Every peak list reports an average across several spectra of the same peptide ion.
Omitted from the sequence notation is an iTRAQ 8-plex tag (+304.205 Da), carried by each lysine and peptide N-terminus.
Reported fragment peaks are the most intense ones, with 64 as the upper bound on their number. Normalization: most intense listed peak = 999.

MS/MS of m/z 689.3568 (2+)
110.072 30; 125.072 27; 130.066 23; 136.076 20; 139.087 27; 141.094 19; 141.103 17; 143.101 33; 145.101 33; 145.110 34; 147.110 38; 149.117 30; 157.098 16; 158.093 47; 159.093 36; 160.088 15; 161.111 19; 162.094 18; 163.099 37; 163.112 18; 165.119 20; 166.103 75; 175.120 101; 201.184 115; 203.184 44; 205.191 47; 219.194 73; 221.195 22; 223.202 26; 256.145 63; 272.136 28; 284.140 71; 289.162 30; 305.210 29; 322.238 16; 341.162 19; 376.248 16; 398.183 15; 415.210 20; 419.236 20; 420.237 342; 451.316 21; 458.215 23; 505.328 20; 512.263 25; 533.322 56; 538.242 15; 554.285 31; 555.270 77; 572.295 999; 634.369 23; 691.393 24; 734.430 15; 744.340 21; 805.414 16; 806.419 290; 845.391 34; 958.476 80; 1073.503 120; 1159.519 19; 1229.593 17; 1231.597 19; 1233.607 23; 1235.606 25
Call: DLTGDPWGGR (prob. 99%)
PTMs: only the fixed ones
Formula: C53[13C]7H92N17[15N]O19
Intensity explained: 65%
Bond coverage: 7 of 9
Residues the ladder does not order: P6-W7
Fragment matches: y1 +R = 175.120, y3 +GG = 289.162, y5 +PW = 572.295, y7 +GD = 744.340, y8 +T = 845.391, y9 +L = 958.476, b1 +D = 420.237, b2 +L = 533.322, b3 +T = 634.369, b4 +G = 691.393, b5 +D = 806.419, y1-NH3 = 158.093, y3-NH3 = 272.136, y4-NH3 = 458.215, y5-NH3 = 555.270, a2 = 505.328, internal PW-CO = 256.145, internal PW = 284.140, internal PWG = 341.162, internal PWGG = 398.183, W immonium = 159.093, tag ion = 305.210

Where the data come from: The sample was prepared from Escherichia coli. The fragmentation method was HCD.